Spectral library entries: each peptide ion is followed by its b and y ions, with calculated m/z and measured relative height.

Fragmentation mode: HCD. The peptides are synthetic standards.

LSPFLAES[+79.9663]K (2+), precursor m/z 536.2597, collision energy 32
  147.113   0.540 = y1
  201.123   1.000 = b2
  314.111   0.110 = y2
  436.202   0.690 = y7++
  443.154   0.070 = y3
  445.245   0.140 = b4
  514.191   0.340 = y4
  627.275   0.470 = y5
  871.396   0.890 = y7
  958.428   0.200 = y8

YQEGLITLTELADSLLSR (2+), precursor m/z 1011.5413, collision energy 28
  175.119   0.040 = y1
  262.151   0.070 = y2
  292.129   0.290 = b2
  375.235   0.030 = y3
  421.172   0.120 = b3
  478.193   0.020 = b4
  488.319   0.020 = y4
  575.351   0.170 = y5
  591.277   0.250 = b5
  690.378   0.130 = y6
  704.361   0.160 = b6
  761.415   0.210 = y7
  805.409   0.080 = b7
  874.499   0.200 = y8
  918.493   0.040 = b8
  1003.542   0.300 = y9
  1104.589   0.650 = y10
  1217.674   0.280 = y11
  1318.721   1.000 = y12
  1431.805   0.380 = y13
  1601.911   0.100 = y15
  1730.953   0.090 = y16

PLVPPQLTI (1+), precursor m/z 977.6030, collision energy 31
  211.144   0.030 = b2
  310.213   0.010 = b3
  407.265   0.040 = b4
  571.345   0.060 = y5
  632.377   0.020 = b6
  668.398   1.000 = y6
  745.461   0.040 = b7
  767.466   0.030 = y7
  846.508   0.020 = b8

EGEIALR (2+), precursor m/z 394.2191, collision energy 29
  175.119   0.200 = y1
  187.071   0.050 = b2
  236.666   0.030 = y4++
  288.203   0.260 = y2
  316.114   0.020 = b3
  359.240   1.000 = y3
  472.324   0.350 = y4
  601.367   0.090 = y5
  658.388   0.090 = y6

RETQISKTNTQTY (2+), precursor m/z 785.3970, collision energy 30
  182.081   0.180 = y1
  283.129   0.280 = y2
  286.151   0.120 = b2
  387.199   0.080 = b3
  411.187   0.100 = y3
  515.257   0.280 = b4
  580.307   0.100 = b10++
  628.341   1.000 = b5
  644.336   0.470 = b11++
  694.860   0.450 = b12++
  715.373   0.510 = b6
  843.468   0.480 = b7
  855.421   0.090 = y7
  942.453   0.210 = y8
  944.516   0.170 = b8
  1058.559   0.350 = b9
  1159.607   0.240 = b10

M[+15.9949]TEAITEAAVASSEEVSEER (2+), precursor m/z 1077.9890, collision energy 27
  175.119   0.050 = y1
  249.090   0.220 = b2
  304.162   0.060 = y2
  378.133   0.170 = b3
  433.204   0.020 = y3
  449.170   0.460 = b4
  520.236   0.170 = y4
  562.254   0.200 = b5
  619.305   0.070 = y5
  663.302   0.070 = b6
  748.347   0.080 = y6
  792.344   0.080 = b7
  863.382   0.150 = b8
  877.390   0.070 = y7
  934.419   0.190 = b9
  964.422   0.190 = y8
  1033.487   0.140 = b10
  1051.454   0.570 = y9
  1104.524   0.090 = b11
  1122.491   1.000 = y10
  1191.556   0.020 = b12
  1221.559   0.500 = y11
  1292.596   0.530 = y12
  1363.634   0.450 = y13
  1492.676   0.250 = y14
  1593.724   0.630 = y15
  1706.808   0.140 = y16
  1777.845   0.080 = y17

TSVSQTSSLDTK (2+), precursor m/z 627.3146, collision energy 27
  147.113   0.030 = y1
  189.087   0.260 = b2
  248.160   0.190 = y2
  288.155   0.080 = b3
  363.187   0.090 = y3
  375.187   0.110 = b4
  440.225   0.050 = y8++
  476.271   0.020 = y4
  483.741   0.040 = y9++
  503.246   0.050 = b5
  533.275   0.140 = y10++
  563.304   0.090 = y5
  576.791   0.030 = y11++
  604.294   0.050 = b6
  650.336   0.220 = y6
  751.383   0.450 = y7
  879.442   0.270 = y8
  966.474   1.000 = y9
  1006.469   0.030 = b10
  1065.542   0.210 = y10
  1152.574   0.010 = y11

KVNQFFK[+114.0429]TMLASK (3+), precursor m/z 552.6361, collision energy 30
  147.113   0.180 = y1
  228.171   0.070 = b2
  234.145   0.230 = y2
  305.182   0.270 = y3
  342.214   0.050 = b3
  418.266   0.260 = y4
  446.750   0.230 = y7++
  470.272   0.180 = b4
  503.777   0.090 = b7++
  520.284   0.210 = y8++
  549.307   0.350 = y5
  554.301   0.060 = b8++
  593.818   0.100 = y9++
  617.341   0.300 = b5
  650.354   1.000 = y6
  657.847   0.100 = y10++
  676.363   0.030 = b10++
  764.409   0.370 = b6
  892.492   0.290 = y7
  1006.547   0.030 = b7
  1039.560   0.100 = y8
  1186.629   0.030 = y9

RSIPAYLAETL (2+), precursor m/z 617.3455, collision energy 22
  132.102   0.090 = y1
  233.150   0.790 = y2
  244.140   0.010 = b2
  344.692   0.040 = b6++
  357.224   0.210 = b3
  362.192   0.140 = y3
  401.235   0.360 = b7++
  433.229   0.100 = y4
  436.753   0.760 = b8++
  501.274   0.590 = b9++
  525.314   0.100 = b5
  546.313   0.090 = y5
  551.798   0.810 = b10++
  688.378   0.340 = b6
  709.377   0.040 = y6
  801.462   0.630 = b7
  872.499   0.530 = b8
  877.467   0.130 = y8
  1001.541   1.000 = b9
  1102.589   0.110 = b10

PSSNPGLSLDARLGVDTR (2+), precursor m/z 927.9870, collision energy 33
  175.119   0.090 = y1
  185.092   0.030 = b2
  272.124   0.020 = b3
  276.167   1.000 = y2
  386.167   0.060 = b4
  483.220   0.020 = b5
  547.283   0.030 = y5
  653.325   0.020 = b7
  660.367   0.020 = y6
  735.407   0.070 = y14++
  790.407   0.020 = b16++
  853.441   0.020 = b9
  887.506   0.170 = y8
  968.468   0.080 = b10
  1308.691   0.020 = b13
  1464.781   0.020 = b15
  1469.807   0.020 = y14
  1579.807   0.440 = b16